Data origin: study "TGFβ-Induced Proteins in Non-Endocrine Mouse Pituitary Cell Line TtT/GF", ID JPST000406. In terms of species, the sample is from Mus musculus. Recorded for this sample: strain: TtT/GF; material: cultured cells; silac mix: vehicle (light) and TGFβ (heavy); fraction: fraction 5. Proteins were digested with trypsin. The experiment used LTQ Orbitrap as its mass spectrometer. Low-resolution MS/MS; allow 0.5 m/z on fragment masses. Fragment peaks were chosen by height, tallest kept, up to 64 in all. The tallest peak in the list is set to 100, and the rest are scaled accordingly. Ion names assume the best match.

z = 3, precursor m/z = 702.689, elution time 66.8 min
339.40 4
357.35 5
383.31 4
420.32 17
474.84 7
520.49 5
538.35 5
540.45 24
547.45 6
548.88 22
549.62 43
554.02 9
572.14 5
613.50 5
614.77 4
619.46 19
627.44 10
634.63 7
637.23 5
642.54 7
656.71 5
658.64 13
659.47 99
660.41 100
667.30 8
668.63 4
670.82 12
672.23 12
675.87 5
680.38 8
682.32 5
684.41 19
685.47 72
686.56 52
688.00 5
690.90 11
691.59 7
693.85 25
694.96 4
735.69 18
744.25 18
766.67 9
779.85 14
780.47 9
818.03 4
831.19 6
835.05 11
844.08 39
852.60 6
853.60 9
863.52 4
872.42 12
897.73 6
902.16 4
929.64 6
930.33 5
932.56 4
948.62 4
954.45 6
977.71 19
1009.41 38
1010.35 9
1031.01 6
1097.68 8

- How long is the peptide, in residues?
  The peptide is 20 residues long.

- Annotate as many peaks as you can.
  420.32  y4
619.46  y6 +AQ
766.67  y7 +F
853.60  y8 +S
1097.68  y10 +PF
549.62  y10^2
897.73  y16^2
660.41  y18^3 +AL
1009.41  b10
554.02  b11^2 +P
627.44  b12^2 +F
670.82  b13^2 +S
744.25  b14^2 +F
779.85  b15^2 +A
844.08  b16^2 +Q
872.42  b17^2 +G
977.71  b19^2 +PL
540.45  y10-H2O^2
835.05  b16-H2O^2
1010.35  b10+i

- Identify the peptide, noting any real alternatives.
  GAALDVHESEPFSFAQGPLK(+6) - 0.99

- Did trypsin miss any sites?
  Zero.

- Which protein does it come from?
  C-terminal-binding protein 2 (Ctbp2, P56546), residues 292 to 311.